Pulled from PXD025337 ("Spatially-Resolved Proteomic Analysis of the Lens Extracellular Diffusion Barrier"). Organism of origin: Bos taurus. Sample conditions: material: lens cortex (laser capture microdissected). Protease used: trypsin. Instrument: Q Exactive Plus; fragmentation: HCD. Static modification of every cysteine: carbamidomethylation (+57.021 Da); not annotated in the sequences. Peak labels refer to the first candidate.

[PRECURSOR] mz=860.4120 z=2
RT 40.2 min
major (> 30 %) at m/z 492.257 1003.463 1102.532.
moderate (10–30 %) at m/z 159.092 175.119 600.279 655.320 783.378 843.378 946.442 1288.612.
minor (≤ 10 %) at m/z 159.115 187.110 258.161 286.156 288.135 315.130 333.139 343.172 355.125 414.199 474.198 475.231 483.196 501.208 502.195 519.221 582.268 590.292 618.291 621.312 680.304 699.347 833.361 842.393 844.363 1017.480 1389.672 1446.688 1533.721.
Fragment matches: y1 (175.119) | y4 (492.257) | y5 (655.320) | y6 (783.378) | y7 (946.442) | y8 (1003.463) | y9 (1102.532) | y10 (1288.612) | y11 (1389.672) | y12 (1446.688) | y13 (1533.721) | b2 (187.110) | b6 (618.291) | y4-NH3 (475.231) | b5-H2O (414.199) | b6-H2O (600.279) | b7-H2O (699.347) | a2 (159.115) | a6 (590.292) | internal WV-CO (258.161) | internal WV (286.156) | internal TW (288.135) | internal SSGT (333.139) | Imm-W (159.092)
Candidates, best first:
- VSSGTWVGYQYPGYR, probability 99%
Modified residues: none; Formula: C80H110N20O23; Precursor error: +2.4 ppm; Matched intensity: 79%; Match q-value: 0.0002; Source protein: Beta-crystallin B1 (CRYBB1, P07318); Protein positions: 189-203; Protein's organism: Bos taurus; Precursor neutral mass: 1718.809 Da; Residues whose order the peaks leave open: V1-S2, P12-Y14